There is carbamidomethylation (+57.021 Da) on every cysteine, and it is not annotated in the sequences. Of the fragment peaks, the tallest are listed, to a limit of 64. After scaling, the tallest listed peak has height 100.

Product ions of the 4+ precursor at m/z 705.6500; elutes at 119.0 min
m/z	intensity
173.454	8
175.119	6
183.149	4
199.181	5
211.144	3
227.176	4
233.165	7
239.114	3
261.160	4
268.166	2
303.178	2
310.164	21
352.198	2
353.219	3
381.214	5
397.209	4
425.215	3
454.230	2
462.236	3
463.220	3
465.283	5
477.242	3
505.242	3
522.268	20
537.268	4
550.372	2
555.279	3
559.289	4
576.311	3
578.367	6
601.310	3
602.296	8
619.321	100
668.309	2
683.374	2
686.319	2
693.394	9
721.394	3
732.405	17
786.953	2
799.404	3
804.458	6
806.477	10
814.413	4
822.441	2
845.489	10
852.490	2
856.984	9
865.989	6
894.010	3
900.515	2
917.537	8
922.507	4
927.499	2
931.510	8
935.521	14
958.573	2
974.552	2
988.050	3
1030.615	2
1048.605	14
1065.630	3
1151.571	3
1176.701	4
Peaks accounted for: 175.119 = y_1 +R; 425.215 = y_3 +SY; 522.268 = y_4 +P; 619.321 = y_5 +P; 310.164 = y_5(2+); 732.405 = y_6 +I; 845.489 = y_7 +L; 958.573 = y_8 +L; 822.441 = y_15(2+); 227.176 = b_2 +IL; 465.283 = b_4 +TH; 578.367 = b_5 +L; 693.394 = b_6 +D; 806.477 = b_7 +I; 935.521 = b_8 +E; 1048.605 = b_9 +L; 1176.701 = b_10 +K; 786.953 = b_14(2+); 865.989 = b_16(2+) +GT; 931.510 = b_17(2+) +M; 988.050 = b_18(2+) +L; 505.242 = y_4-NH3; 601.310 = y_5-H2O; 602.296 = y_5-NH3; 856.984 = b_16-H2O(2+); 922.507 = b_17-H2O(2+); 199.181 = a_2; 550.372 = a_5; 183.149 = int PL-CO; 211.144 = int PL; 239.114 = int TH; 268.166 = int PLG; 352.198 = int LTH; 397.209 = int PLGE; 454.230 = int PLGEG; 555.279 = int PLGEGT
Candidate peptides:
1) ILTHLDIELKPLGEGTMLLIPPSYR, confident
Cleavages seen: 17 of 24
Source protein: Phenylalanine--tRNA ligase beta subunit (pheT, Q8RHB5)
Taxon: Fusobacterium nucleatum
Residues whose order the peaks leave open: T3-H4, P11-E14, G15-T16, S23-Y24

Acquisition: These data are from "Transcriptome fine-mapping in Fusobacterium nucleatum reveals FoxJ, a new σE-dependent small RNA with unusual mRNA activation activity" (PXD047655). The sample was taken from Fusobacterium nucleatum subsp. nucleatum ATCC 23726. Gel band excision with in-gel trypsin digestion, or reduction/alkylation, acetone precipitation, Lys-C/trypsin digestion of total protein; nanoLC-MS/MS on Orbitrap Fusion ETD with EASY-nLC 1000; MaxQuant label-free quantification. Sample conditions: strain: ATCC 23726; material: cells; genome: NZ_CP028109.1. Digestion: trypsin. Measured on Orbitrap Fusion (HCD).